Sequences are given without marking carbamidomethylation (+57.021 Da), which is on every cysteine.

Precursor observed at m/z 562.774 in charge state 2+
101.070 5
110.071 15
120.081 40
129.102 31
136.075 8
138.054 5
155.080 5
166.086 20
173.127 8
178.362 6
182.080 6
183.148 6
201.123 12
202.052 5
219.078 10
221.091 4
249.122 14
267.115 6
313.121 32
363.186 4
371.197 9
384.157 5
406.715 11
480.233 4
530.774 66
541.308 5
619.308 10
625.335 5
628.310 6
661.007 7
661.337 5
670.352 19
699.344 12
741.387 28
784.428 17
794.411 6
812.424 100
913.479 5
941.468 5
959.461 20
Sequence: IAREAEAAM[+15.9949]F
ID confidence: high
Other possibilities: -
Mods: oxidation on M9; Molecular formula: C48H77N13O16S; Calculated mass: 1123.5332 Da; Intensity explained: 69%; Bond coverage: 5 of 9; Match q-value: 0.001; Taxon: Homo sapiens; Neutral mass: 1123.533 Da; Residues the ladder does not order: I1-A5
Assigned peaks:
120.08: immonium F
166.09: y1
219.08: internal AM[+15.9949]
249.12: y2-CH4SO
313.12: y2
371.20: b7 2+
384.16: y3
406.72: b8 2+
480.23: b9 2+
530.77: parent-CH4SO 2+
541.31: b5
670.35: b6
741.39: b7
784.43: a8
794.41: b8-H2O
812.42: b8
959.46: b9

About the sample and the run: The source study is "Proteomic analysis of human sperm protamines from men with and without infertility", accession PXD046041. Taxonomy: Homo sapiens. Protease: chymotrypsin. Acquisition instrument: Orbitrap Fusion Lumos.